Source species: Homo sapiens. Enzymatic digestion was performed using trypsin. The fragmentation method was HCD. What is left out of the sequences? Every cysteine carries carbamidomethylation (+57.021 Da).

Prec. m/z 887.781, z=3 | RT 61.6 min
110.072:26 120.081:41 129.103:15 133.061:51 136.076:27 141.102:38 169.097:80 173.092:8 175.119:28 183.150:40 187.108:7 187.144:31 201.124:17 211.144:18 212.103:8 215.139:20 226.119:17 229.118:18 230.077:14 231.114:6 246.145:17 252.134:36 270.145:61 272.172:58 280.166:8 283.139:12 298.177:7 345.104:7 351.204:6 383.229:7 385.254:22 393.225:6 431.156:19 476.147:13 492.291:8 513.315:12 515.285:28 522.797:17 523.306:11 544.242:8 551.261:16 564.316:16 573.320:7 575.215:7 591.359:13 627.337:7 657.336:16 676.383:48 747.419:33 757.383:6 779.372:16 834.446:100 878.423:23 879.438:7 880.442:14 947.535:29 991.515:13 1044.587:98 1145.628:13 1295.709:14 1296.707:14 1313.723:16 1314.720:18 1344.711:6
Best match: EFGDLLVDNMDVPATPLSAYQIPR (confidence 90%)
PTMs: none; Elemental formula: C119H185N29O38S; Theoretical neutral mass: 2660.3156 Da; Protein match: GRB2-associated-binding protein 2 (GAB2, Q9UQC2); Organism: Homo sapiens; Measured neutral mass: 2660.321 Da; Residues whose order the peaks leave open: E1-V12, P13-A14
Fragment ions:
175.119 → y1
272.172 → y2
385.254 → y3
513.315 → y4
676.383 → y5
747.419 → y6
834.446 → y7
947.535 → y8
1044.587 → y9
522.797 → y9^2
1145.628 → y10
573.320 → y10^2
1313.723 → y12
564.316 → y10-18^2
1295.709 → y12-18
1296.707 → y12-17
431.156 → b4-18
544.242 → b5-18
141.102 → internal-PA-28
169.097 → internal-PA
173.092 → internal-AT
183.150 → internal-PL-28
201.124 → internal-LS
211.144 → internal-PL
229.118 → internal-DL
230.077 → internal-DN
252.134 → internal-PAT-18
270.145 → internal-PAT
280.166 → internal-PLS-18
298.177 → internal-PLS
383.229 → internal-ATPL
476.147 → internal-DNMD
120.081 → immonium F
136.076 → immonium Y
1314.720 → y12 M+1